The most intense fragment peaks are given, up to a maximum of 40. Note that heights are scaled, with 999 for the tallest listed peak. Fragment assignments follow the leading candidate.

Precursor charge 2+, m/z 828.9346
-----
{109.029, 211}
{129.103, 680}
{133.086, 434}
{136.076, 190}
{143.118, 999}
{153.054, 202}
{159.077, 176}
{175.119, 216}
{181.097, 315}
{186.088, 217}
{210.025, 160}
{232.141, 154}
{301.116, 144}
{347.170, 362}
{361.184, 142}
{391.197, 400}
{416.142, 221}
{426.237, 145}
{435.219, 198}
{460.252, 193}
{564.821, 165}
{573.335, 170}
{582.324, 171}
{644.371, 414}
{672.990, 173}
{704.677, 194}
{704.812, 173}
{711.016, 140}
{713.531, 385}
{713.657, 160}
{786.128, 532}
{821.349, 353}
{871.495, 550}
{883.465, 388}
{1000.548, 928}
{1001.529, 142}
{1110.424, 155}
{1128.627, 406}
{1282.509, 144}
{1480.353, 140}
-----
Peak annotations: 175.119 -> y1 +R, 361.184 -> y2 +E[Carbamidomethyl], 460.252 -> y3 +V, 573.335 -> y4 +I, 644.371 -> y5 +A, 871.495 -> y7 +NI, 1000.548 -> y8 +E, 1128.627 -> y9 +K, 564.821 -> y9++, 186.088 -> b2 +AN, 301.116 -> b3 +D, 416.142 -> b4 +D
Peptide candidates:
- ANDDLKENIAIVE[Carbamidomethyl]R, likely
Observed mass: 1655.855 Da

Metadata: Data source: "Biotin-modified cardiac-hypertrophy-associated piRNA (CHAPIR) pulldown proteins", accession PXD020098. Sampled organism(s): Mus musculus. The sample: material: cardiomyocytes; treatment: biotinylated CHAPIR piRNA pull-down; time: 48 h after transfection; extract: streptavidin bead pull-down, whole gel lane. The digestion used trypsin. The instrument in this experiment was Q Exactive.